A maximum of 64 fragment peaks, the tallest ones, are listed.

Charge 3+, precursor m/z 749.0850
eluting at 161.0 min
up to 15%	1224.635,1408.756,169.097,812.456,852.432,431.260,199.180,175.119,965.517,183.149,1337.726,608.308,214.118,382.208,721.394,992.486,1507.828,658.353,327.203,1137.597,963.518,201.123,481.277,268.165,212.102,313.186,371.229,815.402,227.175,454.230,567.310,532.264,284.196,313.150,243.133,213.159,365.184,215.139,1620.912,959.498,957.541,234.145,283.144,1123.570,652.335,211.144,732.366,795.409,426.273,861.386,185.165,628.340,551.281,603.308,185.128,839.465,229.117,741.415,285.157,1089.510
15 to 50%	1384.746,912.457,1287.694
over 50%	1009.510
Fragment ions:
  169.097 int. PA
  175.119 y1
  185.128 int. AL
  185.165 int. VL-CO
  201.123 int. LS
  213.159 int. VL
  214.118 a3
  268.165 int. PAV
  284.196 int. LVA
  285.157 a4
  313.150 b4
  313.186 int. VNV
  327.203 int. NVL
  371.229 int. VALS
  382.208 int. PAVN
  426.273 int. VNVL
  481.277 int. PAVNV
  608.308 b7-NH3
  652.335 y6
  815.402 y7
  912.457 y8
  992.486 y9-NH3
  1009.510 y9
  1137.597 y10
  1224.635 y11
  1337.726 y12
  1408.756 y13
  1507.828 y14
  1620.912 y15
First choice: GSPAVNVLVALSKPPYGLYSGR
Confidence: high, 99%
Modified residues: none; Elemental formula: C103H165N27O29; Mass error: +2.9 ppm; Bonds covered: 12 of 21; Measured neutral mass: 2244.233 Da; Residues whose order the peaks leave open: G1-A4, V5-V7, G17-G21

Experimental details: Sample species: Schistosoma mansoni. The study maps the proteins of the esophagus and gut of adult Schistosoma mansoni to find vaccine candidates targeted by protective immunity. Dissected esophageal fragments and male heads were compared by shotgun proteomics with the posterior third of the male body, used as a reference proteome for relative quantification. The proteins underwent trypsin digestion.